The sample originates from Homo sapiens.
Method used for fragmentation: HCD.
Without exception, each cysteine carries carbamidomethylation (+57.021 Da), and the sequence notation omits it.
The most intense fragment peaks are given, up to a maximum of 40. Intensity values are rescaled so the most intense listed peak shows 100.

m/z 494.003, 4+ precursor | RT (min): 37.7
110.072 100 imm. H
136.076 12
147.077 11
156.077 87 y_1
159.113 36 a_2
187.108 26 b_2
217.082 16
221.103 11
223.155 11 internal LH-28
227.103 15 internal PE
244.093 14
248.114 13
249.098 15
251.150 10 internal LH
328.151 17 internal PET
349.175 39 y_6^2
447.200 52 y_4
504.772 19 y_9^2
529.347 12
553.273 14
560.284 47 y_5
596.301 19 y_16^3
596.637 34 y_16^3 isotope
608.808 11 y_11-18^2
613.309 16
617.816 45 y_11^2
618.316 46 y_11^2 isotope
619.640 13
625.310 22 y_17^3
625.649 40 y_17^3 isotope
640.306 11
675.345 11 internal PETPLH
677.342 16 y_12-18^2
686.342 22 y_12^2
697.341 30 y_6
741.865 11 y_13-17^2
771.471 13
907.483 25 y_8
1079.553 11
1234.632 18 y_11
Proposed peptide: VSSSIQHPETPLHISGFH, probability 0.99
Modifications: none
Calculated monoisotopic mass: 1971.9803 Da
Explained intensity: 82%
Cleavages seen: 10 of 17
From protein: RNA-binding protein NOB1 (NOB1, Q9ULX3)
Organism: Homo sapiens
Observed mass: 1971.983 Da